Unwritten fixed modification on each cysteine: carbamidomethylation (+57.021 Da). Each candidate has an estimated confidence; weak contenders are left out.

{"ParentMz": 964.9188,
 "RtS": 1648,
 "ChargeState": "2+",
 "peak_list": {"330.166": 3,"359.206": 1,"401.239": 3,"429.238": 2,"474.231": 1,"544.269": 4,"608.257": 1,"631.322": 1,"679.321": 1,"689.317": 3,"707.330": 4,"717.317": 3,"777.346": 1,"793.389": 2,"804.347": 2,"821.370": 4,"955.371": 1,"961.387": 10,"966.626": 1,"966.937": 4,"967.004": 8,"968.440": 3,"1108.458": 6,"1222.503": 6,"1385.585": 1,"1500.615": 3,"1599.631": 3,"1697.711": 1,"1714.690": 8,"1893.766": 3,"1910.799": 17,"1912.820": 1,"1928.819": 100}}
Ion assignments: 330.166 (b3); 359.206 (y3); 401.239 (a4); 429.238 (b4); 474.231 (y4); 544.269 (b5); 689.317 (b6-H2O); 707.330 (b6); 717.317 (y6); 804.347 (b7-NH3); 821.370 (b7); 961.387 (y8); 968.440 (b8); 1108.458 (y9); 1222.503 (y10); 1385.585 (y11); 1500.615 (y12); 1599.631 (y13); 1714.690 (y14); 1928.819 (p)
Best candidate: TIDVDYNFDENEDSPR [99%]
Modifications: none
Formula: C81H117N21O34
Calculated monoisotopic mass: 1927.8072 Da
Mass error: +8.2 ppm
Backbone bonds with an ion: 10 of 15
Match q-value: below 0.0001
Precursor neutral mass: 1927.823 Da
Residues the ladder does not order: T1-I2, D9-E10, N11-E12, S14-R16

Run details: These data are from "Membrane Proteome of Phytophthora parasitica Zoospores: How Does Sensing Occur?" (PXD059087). This one is from Phytophthora nicotianae. Experimental condition: material: zoospore flagella membrane fraction; time: zoospore stage; medium: V8 liquid medium, then 2% water agar for 7 days, zoospores released in water; extract: membrane-enriched (Mem-PER), SDS-PAGE gel band in-gel tryptic digest. Protease used: trypsin. Data were collected on timsTOF Pro.